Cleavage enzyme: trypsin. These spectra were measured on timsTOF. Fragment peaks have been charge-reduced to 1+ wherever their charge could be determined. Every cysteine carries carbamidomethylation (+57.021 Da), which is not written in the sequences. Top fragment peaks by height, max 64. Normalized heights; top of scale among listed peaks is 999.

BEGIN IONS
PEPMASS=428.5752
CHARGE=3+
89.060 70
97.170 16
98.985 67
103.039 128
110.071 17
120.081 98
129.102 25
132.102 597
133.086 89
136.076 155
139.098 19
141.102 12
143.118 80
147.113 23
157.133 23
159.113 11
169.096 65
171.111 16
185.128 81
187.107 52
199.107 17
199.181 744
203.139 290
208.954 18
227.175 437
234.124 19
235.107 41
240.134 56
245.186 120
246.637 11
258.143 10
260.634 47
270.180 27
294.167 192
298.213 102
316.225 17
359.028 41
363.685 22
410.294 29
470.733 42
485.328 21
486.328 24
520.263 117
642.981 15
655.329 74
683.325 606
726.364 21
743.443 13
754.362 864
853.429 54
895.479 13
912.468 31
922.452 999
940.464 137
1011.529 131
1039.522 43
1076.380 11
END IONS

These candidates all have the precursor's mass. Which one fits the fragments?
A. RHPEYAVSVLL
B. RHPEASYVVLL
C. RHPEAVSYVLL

Option A, RHPEYAVSVLL. In terms of matched b and y ions, the counts are 11 for A, 8 for B and 8 for C.

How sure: 0.99
Assignments: 110.071 Imm-H | 132.102 y1 | 136.076 Imm-Y | 143.118 int(AV-CO) | 171.111 int(AV) | 187.107 b3-H2O++ | 227.175 y2-H2O | 235.107 int(YA) | 240.134 int(AVS-H2O) | 245.186 y2 | 258.143 int(AVS) | 260.634 b4++ | 294.167 b2 | 470.733 b8++ | 520.263 b4 | 655.329 a5 | 683.325 b5 | 726.364 a6 | 754.362 b6 | 853.429 b7 | 912.468 a8 | 922.452 b8-H2O | 940.464 b8 | 1011.529 a9 | 1039.522 b9